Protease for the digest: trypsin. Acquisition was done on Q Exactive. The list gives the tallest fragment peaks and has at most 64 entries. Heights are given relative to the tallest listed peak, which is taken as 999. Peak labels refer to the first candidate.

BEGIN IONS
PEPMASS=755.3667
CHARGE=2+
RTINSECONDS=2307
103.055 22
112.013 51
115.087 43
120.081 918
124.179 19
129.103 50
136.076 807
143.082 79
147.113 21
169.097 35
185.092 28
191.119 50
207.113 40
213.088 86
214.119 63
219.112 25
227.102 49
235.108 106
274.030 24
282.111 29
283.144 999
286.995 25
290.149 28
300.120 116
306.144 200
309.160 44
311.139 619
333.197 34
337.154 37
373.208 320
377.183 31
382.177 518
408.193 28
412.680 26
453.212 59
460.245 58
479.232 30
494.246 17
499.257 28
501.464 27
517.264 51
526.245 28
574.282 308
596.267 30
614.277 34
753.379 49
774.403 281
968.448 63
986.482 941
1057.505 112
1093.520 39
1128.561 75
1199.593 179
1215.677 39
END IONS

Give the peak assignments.
* 147.113 = y1
* 373.208 = y3
* 460.245 = y4
* 517.264 = y5
* 574.282 = y6
* 774.403 = y8
* 986.482 = y10
* 1057.505 = y11
* 1128.561 = y12
* 1199.593 = y13
* 311.139 = b2
* 382.177 = b3
* 453.212 = b4
* 129.103 = y1-18
* 499.257 = y5-18
* 283.144 = a2
* 115.087 = internal AA-28
* 143.082 = internal AA
* 169.097 = internal AP
* 185.092 = internal SP
* 207.113 = internal YA-28
* 213.088 = internal PD
* 214.119 = internal AAA
* 227.102 = internal PE
* 235.108 = internal YA
* 282.111 = internal PDS-18
* 300.120 = internal PDS
* 306.144 = internal YAA
* 377.183 = internal YAAA
* 120.081 = immonium F
* 136.076 = immonium Y

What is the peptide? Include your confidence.
FYAAAPDSLGGSPEK (99%)

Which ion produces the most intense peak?
The annotation at m/z 283.144 is a2, which stands for the first 2 residues (FY), charge 1+, minus CO.

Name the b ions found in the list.
b2, b3 and b4.